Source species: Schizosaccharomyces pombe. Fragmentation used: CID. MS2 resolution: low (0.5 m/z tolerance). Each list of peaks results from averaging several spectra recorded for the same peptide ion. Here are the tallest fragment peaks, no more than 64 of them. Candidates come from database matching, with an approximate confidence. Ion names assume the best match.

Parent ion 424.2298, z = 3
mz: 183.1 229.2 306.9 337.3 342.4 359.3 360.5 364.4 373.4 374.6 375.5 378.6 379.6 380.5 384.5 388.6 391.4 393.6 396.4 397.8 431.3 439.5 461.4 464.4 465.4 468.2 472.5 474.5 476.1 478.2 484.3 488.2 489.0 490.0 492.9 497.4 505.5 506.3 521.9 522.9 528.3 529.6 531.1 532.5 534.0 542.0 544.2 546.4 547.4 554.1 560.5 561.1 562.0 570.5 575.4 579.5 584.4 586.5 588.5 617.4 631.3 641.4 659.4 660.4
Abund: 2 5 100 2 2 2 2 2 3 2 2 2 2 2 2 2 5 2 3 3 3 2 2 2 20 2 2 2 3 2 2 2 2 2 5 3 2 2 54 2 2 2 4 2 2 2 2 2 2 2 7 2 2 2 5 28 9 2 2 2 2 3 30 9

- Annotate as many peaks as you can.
  306.9 -> y_5++, 465.4 -> y_8++, 521.9 -> y_9++, 579.5 -> y_10++, 229.2 -> b_2+, 544.2 -> b_5+, 659.4 -> b_6+, 660.4 -> b_6+ isotope

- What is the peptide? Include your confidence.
  * IDISDDPRALR (0.99)

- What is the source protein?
  Ribosome-associated molecular chaperone sks2 (sks2, Q10284), residues 253 to 263.

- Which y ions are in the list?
  y5, y8, y9 and y10.

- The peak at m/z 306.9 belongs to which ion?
  The peak at m/z 306.9 is assigned to y_5++, which represents the last 5 residues (PRALR), charge 2+.